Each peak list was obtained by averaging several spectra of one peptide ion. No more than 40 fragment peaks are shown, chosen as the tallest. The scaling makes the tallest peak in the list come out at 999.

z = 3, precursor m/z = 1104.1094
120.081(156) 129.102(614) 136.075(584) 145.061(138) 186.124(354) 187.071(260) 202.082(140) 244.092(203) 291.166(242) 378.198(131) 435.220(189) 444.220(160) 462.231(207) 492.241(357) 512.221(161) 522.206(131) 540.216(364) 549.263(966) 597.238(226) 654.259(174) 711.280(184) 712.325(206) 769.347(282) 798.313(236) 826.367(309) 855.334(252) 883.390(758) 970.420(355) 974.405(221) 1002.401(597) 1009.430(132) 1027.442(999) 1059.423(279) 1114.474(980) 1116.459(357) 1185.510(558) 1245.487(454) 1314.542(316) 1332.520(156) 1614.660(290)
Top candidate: GGSGGSHGGGSGFGGESGGSYGGGEEASGSGGGYGGGSGKS [almost certain]
Mods: none
Calculated monoisotopic mass: 3309.3063 Da
Bond coverage: 25 of 40
Source protein: Keratin, type I cytoskeletal 9 (KRT9, P35527)
Protein positions: 580-620
Species: Homo sapiens
Stretches of unproven order: G1-S3, G4-H7, G15-E16, G18-Y21, G22-E26, G39-S41
Peak labels: Imm-F 120.081, Imm-Y 136.075, int(GS) 145.061, int(GK) 186.124, int(GE) 187.071, b3 202.082, int(GGE) 244.092, y3 291.166, y4 378.198, y5 435.220, y6 492.241, a7 512.221, b7-18 522.206, b7 540.216, y7 549.263, b8 597.238, b9 654.259, b10 711.280, y8 712.325, y9 769.347, b11 798.313, y10 826.367, b12 855.334, y11 883.390, y12 970.420, a13 974.405, b13 1002.401, y13-18 1009.430, y13 1027.442, b14 1059.423, y14 1114.474, y15 1185.510, b16 1245.487, b17 1332.520, y20 1614.660

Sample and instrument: The sample comes from Homo sapiens. Dissociation method: HCD.